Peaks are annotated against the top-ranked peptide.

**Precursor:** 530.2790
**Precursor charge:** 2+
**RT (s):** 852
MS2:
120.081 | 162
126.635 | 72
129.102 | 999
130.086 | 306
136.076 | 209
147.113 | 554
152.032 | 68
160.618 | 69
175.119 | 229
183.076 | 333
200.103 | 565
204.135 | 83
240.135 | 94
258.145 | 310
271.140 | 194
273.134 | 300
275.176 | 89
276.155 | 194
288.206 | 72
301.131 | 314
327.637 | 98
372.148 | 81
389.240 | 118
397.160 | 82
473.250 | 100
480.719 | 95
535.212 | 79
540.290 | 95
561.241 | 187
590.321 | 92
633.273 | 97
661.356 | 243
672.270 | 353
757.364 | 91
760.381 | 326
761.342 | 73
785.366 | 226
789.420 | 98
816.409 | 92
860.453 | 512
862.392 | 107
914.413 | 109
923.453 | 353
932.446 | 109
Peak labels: y1 +K (147.113), y2 +E (276.155), y3 +L (389.240), y5 +SN (590.321), y6 +A (661.356), y7 +Q (789.420), y8 +A (860.453), b2 +AQ (200.103), b3 +A (271.140), y1-H2O (129.102), y1-NH3 (130.086), y2-H2O (258.145), b2-NH3 (183.076)
Sequences that fit:
  AQAQASNLEK: 99%
Chemical formula: C43H74N14O17 | Precursor error: +7.4 ppm | Matched intensity: 50% | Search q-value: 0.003 | Residues whose order the peaks leave open: A1-Q2, S6-N7

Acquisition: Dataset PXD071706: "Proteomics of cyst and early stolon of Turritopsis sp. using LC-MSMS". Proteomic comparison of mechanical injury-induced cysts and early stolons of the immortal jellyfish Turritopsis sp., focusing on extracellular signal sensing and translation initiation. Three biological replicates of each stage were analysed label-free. Sample conditions: organism: Turritopsis sp; material: cyst; treatment: mechanical injury. Digest: trypsin. Recorded with HCD fragmentation (instrument: LTQ Orbitrap).